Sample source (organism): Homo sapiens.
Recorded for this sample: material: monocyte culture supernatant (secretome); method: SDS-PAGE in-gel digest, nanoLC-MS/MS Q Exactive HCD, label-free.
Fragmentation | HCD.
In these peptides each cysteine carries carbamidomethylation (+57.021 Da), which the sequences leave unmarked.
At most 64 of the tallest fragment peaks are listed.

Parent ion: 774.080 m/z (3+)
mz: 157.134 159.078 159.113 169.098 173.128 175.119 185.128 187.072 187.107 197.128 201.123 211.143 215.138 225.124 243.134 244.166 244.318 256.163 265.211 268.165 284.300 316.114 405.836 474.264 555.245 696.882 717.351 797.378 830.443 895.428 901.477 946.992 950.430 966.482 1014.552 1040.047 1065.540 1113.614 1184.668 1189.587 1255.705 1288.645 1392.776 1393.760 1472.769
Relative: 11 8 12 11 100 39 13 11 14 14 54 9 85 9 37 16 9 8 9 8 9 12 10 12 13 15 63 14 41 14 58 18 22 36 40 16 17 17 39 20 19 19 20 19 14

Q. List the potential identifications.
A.
- ELSVDEAALHAAVIAINEAIDR (high)

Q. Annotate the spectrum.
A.
157.134: int(AL-CO)
159.113: int(SV-CO)
169.098: int(SV-H2O)
173.128: int(LS-CO)
175.119: y_1
185.128: int(AL)
187.107: int(SV)
201.123: int(LS)
215.138: a_2
225.124: b_2-H2O
243.134: b_2
256.163: int(AAL)
316.114: int(DEA)
474.264: y_4
696.882: y_13++
717.351: y_6
797.378: b_8-H2O
830.443: y_7
901.477: y_8
1014.552: y_9
1065.540: b_10
1113.614: y_10
1184.668: y_11
1189.587: b_12-H2O
1255.705: y_12
1288.645: b_13-H2O
1392.776: y_13
1472.769: b_15-H2O